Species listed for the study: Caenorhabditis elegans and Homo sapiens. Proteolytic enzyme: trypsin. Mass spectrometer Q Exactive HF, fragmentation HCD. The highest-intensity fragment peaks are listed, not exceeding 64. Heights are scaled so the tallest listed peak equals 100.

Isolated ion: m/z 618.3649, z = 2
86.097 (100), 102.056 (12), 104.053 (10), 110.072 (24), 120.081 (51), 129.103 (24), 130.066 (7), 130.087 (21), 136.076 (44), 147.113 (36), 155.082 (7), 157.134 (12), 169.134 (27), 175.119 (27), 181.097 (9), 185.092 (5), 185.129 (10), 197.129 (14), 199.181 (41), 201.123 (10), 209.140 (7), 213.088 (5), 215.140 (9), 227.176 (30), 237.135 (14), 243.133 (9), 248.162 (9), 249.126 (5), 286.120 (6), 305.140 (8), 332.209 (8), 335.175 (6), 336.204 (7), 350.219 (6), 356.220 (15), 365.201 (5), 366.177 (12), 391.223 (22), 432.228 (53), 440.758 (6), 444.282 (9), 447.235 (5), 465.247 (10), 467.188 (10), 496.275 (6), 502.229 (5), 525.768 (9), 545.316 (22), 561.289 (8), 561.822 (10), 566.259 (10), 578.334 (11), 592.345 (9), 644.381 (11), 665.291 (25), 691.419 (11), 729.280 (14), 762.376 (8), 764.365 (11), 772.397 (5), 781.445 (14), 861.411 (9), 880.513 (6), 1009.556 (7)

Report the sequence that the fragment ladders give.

The neutral mass is 1234.715 Da for the 2+ precursor at m/z 618.3649.

y ions read from the C-terminal end; the starting point is water plus a proton (19.018):
y1 147.113: +128.095 = K
y3 335.175: +188.062 = tentatively G + M, or S + T, order unknown
y4 432.228: +97.053 = P
y5 545.316: +113.088 = L/I
y6 644.381: +99.065 = V
y7 781.445: +137.064 = H
y8 880.513: +99.068 = V
y9 1009.556: +129.043 = E
Step from the final y ion to the whole peptide (MH+): 226.17 = a gap consistent with L/I + L/I

The b ions, taken from the N-terminus, build up from a proton (1.007):
b2 227.176: +226.169 = a gap consistent with L/I + L/I
b3 356.220: +129.044 = E
b5 592.345: +236.125 = tentatively H + V, order unknown
b6 691.419: +99.074 = V

From these steps alone: [gap 226.169]EVHVLP[gap 188.062]K. L is written for L/I.

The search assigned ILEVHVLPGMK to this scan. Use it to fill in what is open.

Gap 226.169 -> IL (226.168)
Gap 188.062 -> GM (188.062)
Whole peptide: calculated 1234.711 Da, measured 1234.715.

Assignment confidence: 0.99
What each peak is: immonium L/I at 86.097, y4 at 432.228, a2 at 199.181, y1 at 147.113, b2 at 227.176, y1-H2O at 129.103, immonium H at 110.072, y7++ at 391.223, y5 at 545.316, y1-NH3 at 130.087, b3 at 356.220, y7 at 781.445, int VH at 237.135, immonium E at 102.056, int EVH at 366.177, b6 at 691.419, y6 at 644.381, int EVHV at 465.247, y10++ at 561.822, immonium M at 104.053, b5 at 592.345, int LE at 243.133, int LE-CO at 215.140, y9 at 1009.556, int PG at 155.082, int VHV at 336.204, int VH-CO at 209.140, int HVL at 350.219, y8 at 880.513, y3 at 335.175, y8++ at 440.758, y9-H2O++ at 496.275